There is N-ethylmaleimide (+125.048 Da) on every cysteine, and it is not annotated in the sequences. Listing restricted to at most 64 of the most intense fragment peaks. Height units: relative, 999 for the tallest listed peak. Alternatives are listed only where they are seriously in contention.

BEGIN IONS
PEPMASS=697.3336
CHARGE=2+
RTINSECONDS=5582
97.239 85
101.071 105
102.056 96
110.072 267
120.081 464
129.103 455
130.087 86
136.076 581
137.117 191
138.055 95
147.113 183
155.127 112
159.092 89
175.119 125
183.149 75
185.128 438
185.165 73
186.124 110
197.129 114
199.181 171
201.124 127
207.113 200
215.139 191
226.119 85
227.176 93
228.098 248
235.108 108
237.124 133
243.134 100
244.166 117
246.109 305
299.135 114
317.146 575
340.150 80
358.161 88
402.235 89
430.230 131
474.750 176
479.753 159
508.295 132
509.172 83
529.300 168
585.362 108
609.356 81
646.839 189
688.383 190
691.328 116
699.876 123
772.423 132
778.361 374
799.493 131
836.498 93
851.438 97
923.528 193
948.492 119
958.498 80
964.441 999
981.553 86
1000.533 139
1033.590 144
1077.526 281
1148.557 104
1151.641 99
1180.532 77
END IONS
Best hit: SSAAIWSTEFER(+10.01)
Chance of being right: 99%
Alternative assignments: none found
Elemental formula: C55[13C]6H90N12[15N]4O21; Theoretical neutral mass: 1392.6549 Da; Precursor error: -1.6 ppm; Share of listed intensity explained: 39%; Backbone bonds with an ion: 6 of 11; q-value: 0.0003; Order not shown by the fragments: S1-A3, T8-E11
Annotation: 185.128 is y1+; 691.328 is y5+; 778.361 is y6+; 964.441 is y7+; 1077.526 is y8+; 1148.557 is y9+; 246.109 is b3+; 317.146 is b4+; 430.230 is b5+; 228.098 is b3-H2O+; 299.135 is b4-H2O+; 402.235 is a5+; 102.056 is imm E; 120.081 is imm F; 159.092 is imm W

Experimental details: This sample is of Drosophila melanogaster origin. Cleaved with trypsin. Fragment spectra were generated by HCD and measured on Q Exactive Plus.